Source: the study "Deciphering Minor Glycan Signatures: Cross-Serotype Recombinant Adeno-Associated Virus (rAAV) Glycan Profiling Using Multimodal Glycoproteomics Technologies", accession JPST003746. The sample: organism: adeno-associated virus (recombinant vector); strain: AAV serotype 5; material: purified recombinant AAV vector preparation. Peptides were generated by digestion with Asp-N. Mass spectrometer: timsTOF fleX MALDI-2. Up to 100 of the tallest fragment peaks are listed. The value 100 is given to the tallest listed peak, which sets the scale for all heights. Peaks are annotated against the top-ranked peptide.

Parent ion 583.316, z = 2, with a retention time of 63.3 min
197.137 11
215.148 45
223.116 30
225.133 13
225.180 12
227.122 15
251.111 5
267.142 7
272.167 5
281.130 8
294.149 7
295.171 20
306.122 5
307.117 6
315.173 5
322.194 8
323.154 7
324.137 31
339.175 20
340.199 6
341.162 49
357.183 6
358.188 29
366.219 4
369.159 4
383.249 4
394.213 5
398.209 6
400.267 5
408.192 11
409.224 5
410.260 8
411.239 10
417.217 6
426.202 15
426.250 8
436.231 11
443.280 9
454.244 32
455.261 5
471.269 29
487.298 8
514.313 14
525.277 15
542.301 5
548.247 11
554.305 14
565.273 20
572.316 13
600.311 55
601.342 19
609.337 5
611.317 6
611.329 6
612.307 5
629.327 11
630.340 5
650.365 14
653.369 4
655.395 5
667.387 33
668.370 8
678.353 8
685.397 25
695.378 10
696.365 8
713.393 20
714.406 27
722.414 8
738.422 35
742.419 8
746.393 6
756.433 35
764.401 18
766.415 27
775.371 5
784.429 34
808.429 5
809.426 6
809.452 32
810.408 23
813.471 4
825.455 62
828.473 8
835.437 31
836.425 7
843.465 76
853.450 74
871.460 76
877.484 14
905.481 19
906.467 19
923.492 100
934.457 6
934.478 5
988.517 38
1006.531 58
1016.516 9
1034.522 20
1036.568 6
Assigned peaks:
357.183,b3
426.202,b4-H2O
436.231,b8++
471.269,int LNSR
572.316,a5
600.311,b5
685.397,a6
695.378,b6-H2O
696.365,b6-NH3
713.393,b6
722.414,y6
756.433,a7
766.415,b7-H2O
784.429,b7
809.452,y7
843.465,a8
853.450,b8-H2O
871.460,b8
905.481,y8-H2O
906.467,y8-NH3
923.492,y8
1006.531,a9
1016.516,b9-H2O
1034.522,b9
1036.568,y9
Candidates:
- ELNSRLASYL, probability 99%
Mods: none; Intensity explained: 44%; Bond coverage: 9 of 9; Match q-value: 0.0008; Precursor neutral mass: 1164.617 Da